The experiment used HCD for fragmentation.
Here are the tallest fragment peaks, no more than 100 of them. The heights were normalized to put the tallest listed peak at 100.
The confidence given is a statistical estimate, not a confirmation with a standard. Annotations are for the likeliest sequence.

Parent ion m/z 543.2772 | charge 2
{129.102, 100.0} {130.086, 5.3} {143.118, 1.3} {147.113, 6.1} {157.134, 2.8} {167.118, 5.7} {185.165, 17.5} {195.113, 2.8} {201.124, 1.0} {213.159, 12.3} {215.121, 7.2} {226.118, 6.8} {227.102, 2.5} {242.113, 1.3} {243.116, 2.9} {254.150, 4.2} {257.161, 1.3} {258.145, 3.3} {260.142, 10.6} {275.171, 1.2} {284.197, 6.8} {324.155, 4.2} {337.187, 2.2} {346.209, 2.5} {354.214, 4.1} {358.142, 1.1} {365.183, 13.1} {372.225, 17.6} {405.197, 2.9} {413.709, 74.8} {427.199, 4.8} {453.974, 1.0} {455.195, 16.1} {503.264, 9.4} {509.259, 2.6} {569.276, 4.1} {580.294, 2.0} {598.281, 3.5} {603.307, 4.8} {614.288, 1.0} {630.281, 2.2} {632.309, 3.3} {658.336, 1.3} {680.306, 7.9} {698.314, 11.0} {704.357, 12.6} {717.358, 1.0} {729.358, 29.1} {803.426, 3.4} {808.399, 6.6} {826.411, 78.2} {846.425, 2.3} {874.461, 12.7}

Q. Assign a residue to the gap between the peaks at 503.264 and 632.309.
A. The step is 129.045; glutamate (E) has residue mass 129.043 and matches it.

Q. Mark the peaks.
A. 147.11 y1+, 275.17 y2+, 372.23 y3+, 503.26 y4+, 632.31 y5+, 729.36 y6+, 365.18 y6++, 826.41 y7+, 413.71 y7++, 260.14 b2+, 129.10 y1-H2O+, 130.09 y1-NH3+, 257.16 y2-H2O+, 258.15 y2-NH3+, 354.21 y3-H2O+, 808.40 y7-H2O+, 405.20 y7-NH3++, 243.12 b2-NH3+, 167.12 internal PP-CO, 195.11 internal PP, 226.12 internal PQ, 227.10 internal PE, 324.16 internal PPE, 358.14 internal PEM, 455.20 internal PPEM, 680.31 internal PPEMPQ

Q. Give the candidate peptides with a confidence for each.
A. MKPPEMPQK (prob. 99%)

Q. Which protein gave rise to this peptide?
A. Forkhead box protein R2 (FOXR2, Q6PJQ5), residues 54 to 62.

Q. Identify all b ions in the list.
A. b2.